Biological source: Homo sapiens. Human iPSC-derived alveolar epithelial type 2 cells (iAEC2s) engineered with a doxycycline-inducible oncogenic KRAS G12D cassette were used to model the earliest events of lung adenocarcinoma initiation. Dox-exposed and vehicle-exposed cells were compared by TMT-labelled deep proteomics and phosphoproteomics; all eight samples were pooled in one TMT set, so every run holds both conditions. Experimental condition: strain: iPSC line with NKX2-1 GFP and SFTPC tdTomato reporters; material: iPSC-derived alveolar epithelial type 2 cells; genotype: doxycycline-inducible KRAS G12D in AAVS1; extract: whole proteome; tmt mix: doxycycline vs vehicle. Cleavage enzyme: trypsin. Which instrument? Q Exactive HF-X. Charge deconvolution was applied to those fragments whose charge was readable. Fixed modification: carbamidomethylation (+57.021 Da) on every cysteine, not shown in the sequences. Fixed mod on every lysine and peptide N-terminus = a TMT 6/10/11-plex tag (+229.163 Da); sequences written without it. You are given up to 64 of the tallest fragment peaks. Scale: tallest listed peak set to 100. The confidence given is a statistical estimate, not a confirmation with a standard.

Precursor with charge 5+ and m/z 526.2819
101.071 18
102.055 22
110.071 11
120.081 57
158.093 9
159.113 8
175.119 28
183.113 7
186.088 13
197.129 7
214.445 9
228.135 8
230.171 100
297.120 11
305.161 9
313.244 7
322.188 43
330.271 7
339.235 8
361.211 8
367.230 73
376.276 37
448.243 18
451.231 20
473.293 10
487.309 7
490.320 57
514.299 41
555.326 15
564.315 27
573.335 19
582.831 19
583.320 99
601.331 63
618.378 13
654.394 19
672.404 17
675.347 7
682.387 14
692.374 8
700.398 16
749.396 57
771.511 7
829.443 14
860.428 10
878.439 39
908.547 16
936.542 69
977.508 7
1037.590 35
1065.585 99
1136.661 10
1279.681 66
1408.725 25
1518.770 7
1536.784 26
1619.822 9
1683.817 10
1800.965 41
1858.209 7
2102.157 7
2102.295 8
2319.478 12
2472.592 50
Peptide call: MSMKEVDEQM(+15.99)LNVQNK
Match confidence: 99%
PTMs: oxidation on M10
Chemical formula: C102[13C]12H194N25[15N]3O35S3
Calculated monoisotopic mass: 2626.3737 Da
Precursor mass error: -0.2 ppm
Share of listed intensity explained: 41%
Bonds covered: 12 of 15
Matched peaks: tag ion (230.171) | b5 (1065.585) | b4 (936.542) | b7 (1279.681) | y2 (490.320) | y1 (376.276) | a5 (1037.590) | b9 (1536.784) | b8 (1408.725) | Imm-E (102.055) | b6^2 (582.831) | b2 (448.243) | Imm-Q (101.071) | a4 (908.547) | y3 (618.378) | y2-17 (473.293) | b10 (1683.817) | b10-64 (1619.822) | b1 (361.211) | b9-18 (1518.770)